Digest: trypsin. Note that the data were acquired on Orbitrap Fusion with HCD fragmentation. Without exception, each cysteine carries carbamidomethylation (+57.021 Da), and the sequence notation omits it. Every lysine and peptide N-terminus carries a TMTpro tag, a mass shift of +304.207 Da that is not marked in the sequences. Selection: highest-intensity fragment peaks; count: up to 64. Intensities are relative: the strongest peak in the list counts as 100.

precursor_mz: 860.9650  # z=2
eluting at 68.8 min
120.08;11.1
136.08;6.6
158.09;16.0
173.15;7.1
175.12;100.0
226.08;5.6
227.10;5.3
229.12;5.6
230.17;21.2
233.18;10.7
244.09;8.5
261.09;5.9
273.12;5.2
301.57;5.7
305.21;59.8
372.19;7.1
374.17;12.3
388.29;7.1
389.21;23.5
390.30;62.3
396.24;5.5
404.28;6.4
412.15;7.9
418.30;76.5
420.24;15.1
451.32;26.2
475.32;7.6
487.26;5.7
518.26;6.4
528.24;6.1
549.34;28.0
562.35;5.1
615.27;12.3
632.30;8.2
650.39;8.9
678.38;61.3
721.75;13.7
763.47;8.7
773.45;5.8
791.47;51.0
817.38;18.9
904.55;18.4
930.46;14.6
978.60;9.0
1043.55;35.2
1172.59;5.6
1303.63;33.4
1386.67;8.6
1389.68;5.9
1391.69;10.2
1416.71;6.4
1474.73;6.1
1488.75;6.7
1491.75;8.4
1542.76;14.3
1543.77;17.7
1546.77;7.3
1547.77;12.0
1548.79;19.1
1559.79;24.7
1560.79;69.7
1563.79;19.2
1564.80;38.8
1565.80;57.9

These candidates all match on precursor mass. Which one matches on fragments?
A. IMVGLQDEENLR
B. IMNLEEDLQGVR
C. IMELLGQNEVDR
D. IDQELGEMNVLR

Chosen: C (IMELLGQNEVDR). b and y ions matched to peaks: 5 for A, 5 for B, 14 for C and 3 for D.

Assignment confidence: 99%
Matched peaks: 175.12: y1; 418.30: b1; 390.30: a1; 678.38: b3; 305.21: intact tag; 791.47: b4; 1043.55: y9; 1303.63: y11; 549.34: b2; 389.21: y3; 817.38: y7; 904.55: b5; 158.09: y1-NH3; 930.46: y8; 374.17: internal-MEL; 615.27: y5-NH3; 650.39: a3; 763.47: a4; 244.09: internal-NE; 632.30: y5; 372.19: y3-NH3; 518.26: y4; 261.09: internal-ME; 773.45: b4-H2O; 487.26: internal-MELL; 229.12: internal-EV; 1172.59: y10; 226.08: internal-NE-H2O; 273.12: y2-NH3